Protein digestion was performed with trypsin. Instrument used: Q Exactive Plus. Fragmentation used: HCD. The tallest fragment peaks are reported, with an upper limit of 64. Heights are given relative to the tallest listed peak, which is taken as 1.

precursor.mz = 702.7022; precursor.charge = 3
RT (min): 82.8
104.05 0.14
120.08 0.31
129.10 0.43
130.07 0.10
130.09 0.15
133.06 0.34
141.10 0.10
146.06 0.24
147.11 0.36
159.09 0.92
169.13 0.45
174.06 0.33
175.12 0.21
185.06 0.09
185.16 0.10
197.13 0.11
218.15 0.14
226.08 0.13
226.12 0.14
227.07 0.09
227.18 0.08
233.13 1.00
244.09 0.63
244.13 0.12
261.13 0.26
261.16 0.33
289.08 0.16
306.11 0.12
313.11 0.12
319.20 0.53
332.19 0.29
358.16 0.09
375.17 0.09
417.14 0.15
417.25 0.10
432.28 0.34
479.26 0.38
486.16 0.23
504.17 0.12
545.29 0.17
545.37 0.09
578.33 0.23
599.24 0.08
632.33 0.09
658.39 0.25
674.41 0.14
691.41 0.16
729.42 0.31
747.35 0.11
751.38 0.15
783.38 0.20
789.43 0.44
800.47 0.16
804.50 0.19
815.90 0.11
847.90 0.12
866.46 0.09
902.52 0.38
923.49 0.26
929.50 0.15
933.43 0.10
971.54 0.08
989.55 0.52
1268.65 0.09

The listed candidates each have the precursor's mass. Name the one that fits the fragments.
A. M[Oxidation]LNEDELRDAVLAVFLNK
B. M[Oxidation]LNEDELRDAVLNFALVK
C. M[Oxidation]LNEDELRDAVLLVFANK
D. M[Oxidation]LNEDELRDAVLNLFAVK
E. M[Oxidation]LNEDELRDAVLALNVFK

M[Oxidation]LNEDELRDAVLLVFANK, listed as C.

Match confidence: very strong
Assigned peaks: y1 +K = 147.11; y2 +N = 261.16; y3 +A = 332.19; y4 +F = 479.26; y5 +V = 578.33; y6 +L = 691.41; y7 +L = 804.50; y15++ = 866.46; b2 +M[Oxidation]L = 261.13; b3 +N = 375.17; y1-H2O = 129.10; y1-NH3 = 130.09; y2-NH3 = 244.13; b2-CH4SO = 197.13; a2 = 233.13; immonium M = 104.05; immonium F = 120.08